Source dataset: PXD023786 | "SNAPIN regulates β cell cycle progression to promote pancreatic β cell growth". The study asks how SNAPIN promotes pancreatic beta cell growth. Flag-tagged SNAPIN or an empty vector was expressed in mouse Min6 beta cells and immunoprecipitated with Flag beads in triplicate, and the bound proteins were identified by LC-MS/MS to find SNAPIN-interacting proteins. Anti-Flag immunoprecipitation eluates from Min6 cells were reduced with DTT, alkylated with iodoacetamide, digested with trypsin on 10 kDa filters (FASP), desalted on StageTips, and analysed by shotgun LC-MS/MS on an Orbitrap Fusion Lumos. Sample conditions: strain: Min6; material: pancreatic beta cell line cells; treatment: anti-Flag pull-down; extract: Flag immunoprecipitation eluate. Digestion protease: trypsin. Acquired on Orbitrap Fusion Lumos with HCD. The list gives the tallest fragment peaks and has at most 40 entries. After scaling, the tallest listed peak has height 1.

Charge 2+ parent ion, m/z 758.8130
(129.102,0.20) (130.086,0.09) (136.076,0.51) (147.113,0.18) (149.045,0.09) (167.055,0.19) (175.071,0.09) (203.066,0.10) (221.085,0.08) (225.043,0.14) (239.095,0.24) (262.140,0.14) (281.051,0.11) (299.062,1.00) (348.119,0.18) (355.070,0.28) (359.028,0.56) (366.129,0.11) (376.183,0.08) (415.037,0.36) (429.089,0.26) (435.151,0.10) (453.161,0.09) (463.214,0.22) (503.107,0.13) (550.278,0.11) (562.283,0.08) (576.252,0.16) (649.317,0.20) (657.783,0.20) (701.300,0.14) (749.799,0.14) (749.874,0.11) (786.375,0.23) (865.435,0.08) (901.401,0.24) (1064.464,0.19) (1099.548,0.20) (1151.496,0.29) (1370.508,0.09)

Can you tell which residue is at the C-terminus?
Lysine, i.e. K.

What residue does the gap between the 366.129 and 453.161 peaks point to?
Observed difference: 87.032. Matching residue: serine (S). Residue mass: 87.032.

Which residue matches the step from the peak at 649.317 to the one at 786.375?
Gap 137.058: histidine (H), residue mass 137.059.

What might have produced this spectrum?
DSYSYDHSVSNDK (99%)

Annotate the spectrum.
- 129.102: y1-H2O
- 130.086: y1-NH3
- 136.076: Imm-Y
- 147.113: y1
- 175.071: a2
- 203.066: b2
- 262.140: y2
- 348.119: b3-H2O
- 366.129: b3
- 376.183: y3
- 435.151: b4-H2O
- 453.161: b4
- 463.214: y4
- 562.283: y5
- 576.252: y10^2
- 649.317: y6
- 657.783: y11^2
- 701.300: y12^2
- 786.375: y7
- 901.401: y8
- 1064.464: y9
- 1151.496: y10
- 1370.508: b12